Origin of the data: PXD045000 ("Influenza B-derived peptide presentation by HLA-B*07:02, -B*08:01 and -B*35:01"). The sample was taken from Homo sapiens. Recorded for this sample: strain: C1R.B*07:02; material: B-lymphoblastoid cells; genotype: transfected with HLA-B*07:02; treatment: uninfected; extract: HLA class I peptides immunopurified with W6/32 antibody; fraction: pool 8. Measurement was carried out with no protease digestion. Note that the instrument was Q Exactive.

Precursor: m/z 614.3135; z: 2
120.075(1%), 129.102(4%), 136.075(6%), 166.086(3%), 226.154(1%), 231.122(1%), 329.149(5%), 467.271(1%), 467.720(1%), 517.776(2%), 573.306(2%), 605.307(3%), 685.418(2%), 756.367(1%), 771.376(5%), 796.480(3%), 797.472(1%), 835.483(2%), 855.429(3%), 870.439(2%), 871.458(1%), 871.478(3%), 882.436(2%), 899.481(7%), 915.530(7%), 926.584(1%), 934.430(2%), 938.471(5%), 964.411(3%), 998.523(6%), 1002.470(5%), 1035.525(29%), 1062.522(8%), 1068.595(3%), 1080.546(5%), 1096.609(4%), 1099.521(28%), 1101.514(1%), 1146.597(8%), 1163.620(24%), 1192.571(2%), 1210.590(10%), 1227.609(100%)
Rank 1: KPM[Oxidation]VRDGVYF, 0.99
Mods: oxidation on M3; Monoisotopic mass: 1226.6118 Da; Explained intensity: 64%; Bonds covered: 6 of 9; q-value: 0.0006; Species: Homo sapiens; Stretches of unproven order: R5-V8
Matched peaks:
166.086: y1 +F
329.149: y2 +Y
756.367: y6
855.429: y7 +V
1002.470: y8 +M[Oxidation]
1099.521: y9 +P
226.154: b2 +KP
899.481: b8
938.471: y8-CH4SO
1035.525: y9-CH4SO
871.478: a8
605.307: prec-H2O(2+)
1227.609: prec
136.075: imm. Y